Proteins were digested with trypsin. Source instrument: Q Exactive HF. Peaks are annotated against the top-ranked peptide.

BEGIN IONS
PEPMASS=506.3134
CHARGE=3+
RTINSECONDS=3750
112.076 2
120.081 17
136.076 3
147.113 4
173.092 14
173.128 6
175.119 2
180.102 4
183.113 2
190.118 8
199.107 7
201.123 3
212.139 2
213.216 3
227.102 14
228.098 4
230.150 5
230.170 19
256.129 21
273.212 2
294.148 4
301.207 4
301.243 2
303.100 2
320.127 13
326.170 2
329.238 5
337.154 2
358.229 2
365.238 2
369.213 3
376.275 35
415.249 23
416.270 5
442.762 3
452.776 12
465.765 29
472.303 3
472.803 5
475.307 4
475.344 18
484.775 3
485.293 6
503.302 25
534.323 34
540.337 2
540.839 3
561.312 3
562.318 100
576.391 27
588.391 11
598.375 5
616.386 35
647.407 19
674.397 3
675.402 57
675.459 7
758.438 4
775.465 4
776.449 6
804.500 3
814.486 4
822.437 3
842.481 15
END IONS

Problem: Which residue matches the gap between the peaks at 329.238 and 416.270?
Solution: Subtraction gives 87.032, which matches the residue mass of serine (S) (87.032).

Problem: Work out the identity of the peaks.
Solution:
* 376.275 = y(1) +K[+229.1629]
* 475.344 = y(2) +V
* 576.391 = y(3) +T
* 675.459 = y(4) +V
* 804.500 = y(5) +E
* 329.238 = b(1) +[+229.1629]-V
* 416.270 = b(2) +S
* 503.302 = b(3) +S
* 616.386 = b(4) +L
* 842.481 = b(6) +PE
* 485.293 = b(3)-H2O
* 598.375 = b(4)-H2O
* 301.243 = a(1)
* 475.307 = a(3)
* 588.391 = a(4)
* 814.486 = a(6)
* 326.170 = internal PEV
* 230.170 = whole tag

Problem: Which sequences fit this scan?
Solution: [+229.1629]-VSSLPEVTVK[+229.1629] 99%

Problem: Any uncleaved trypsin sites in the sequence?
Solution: No.

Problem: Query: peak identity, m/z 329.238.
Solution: m/z: 329.238 | Ion: b(1) | Description: the first residue (V), charge 1+

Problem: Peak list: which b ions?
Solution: b1, b2, b3, b4 and b6.